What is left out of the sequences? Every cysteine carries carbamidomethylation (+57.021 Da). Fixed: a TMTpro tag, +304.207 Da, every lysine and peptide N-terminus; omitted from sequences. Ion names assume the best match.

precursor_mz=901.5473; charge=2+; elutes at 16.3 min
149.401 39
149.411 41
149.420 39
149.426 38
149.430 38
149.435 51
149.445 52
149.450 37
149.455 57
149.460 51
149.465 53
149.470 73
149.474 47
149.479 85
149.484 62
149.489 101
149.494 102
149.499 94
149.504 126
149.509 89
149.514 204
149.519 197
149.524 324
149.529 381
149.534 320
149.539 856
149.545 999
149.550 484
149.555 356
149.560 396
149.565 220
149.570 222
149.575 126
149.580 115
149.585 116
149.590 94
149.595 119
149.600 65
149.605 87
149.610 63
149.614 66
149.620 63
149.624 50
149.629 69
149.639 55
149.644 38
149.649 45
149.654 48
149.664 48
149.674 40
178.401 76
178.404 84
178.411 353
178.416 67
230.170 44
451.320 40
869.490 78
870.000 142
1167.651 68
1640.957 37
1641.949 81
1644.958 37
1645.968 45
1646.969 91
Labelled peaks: {"451.320": "y1", "1167.651": "b5"}
Possible peptides:
#1 KDEADLAK (0.85)
Elemental formula: C61[13C]21H139N13[15N]6O24
Monoisotopic mass: 1801.0767 Da
Mass error: +1.9 ppm
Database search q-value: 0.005
Protein's organism: Homo sapiens
Measured neutral mass: 1801.080 Da
Order not fixed by the main ion series: K1-D5, L6-A7

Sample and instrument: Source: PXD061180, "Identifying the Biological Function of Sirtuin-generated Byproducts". The sample was prepared from Homo sapiens. Conditions of this sample: strain: HCT116; material: cell lysate; extract: soluble fraction after 48-58 °C heat gradient; multiplexed treatments: water control, O-acetyl-ADP-ribose, ADP-ribose, nicotinamide, NAD, AMP (1 mM each). The protease here was trypsin. Acquisition: HCD on Orbitrap Fusion Lumos.